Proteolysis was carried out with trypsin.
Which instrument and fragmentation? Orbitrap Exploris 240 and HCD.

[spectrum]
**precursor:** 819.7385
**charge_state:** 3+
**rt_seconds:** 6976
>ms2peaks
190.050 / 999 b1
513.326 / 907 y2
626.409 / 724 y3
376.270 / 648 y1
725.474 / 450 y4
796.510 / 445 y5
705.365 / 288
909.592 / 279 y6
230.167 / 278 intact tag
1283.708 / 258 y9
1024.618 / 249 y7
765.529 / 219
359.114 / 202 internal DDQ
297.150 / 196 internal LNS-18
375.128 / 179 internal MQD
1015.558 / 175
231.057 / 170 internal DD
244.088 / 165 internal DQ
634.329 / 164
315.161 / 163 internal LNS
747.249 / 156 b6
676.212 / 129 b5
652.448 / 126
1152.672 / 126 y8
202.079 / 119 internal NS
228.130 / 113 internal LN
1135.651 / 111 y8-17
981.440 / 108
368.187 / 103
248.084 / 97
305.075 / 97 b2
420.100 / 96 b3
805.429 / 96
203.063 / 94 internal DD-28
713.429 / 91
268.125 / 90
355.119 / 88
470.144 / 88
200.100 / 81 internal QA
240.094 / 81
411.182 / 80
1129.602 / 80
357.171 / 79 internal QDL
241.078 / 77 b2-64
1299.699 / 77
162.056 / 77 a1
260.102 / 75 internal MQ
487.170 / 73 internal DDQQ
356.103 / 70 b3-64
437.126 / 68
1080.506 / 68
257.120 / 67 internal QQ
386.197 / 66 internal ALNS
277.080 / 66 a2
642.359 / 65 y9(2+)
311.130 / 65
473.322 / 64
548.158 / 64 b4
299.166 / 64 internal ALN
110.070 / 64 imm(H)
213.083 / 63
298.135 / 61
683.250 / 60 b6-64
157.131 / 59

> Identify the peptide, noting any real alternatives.
[Acetyl]-M[Oxidation]DDQQALNSIMQDLAVLHK[TMT6plex]
Probability correct: 99%

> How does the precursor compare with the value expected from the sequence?
The computed m/z is 819.7487; the error is therefore -12.4 ppm.

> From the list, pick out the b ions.
b1, b2, b3, b4, b5 and b6.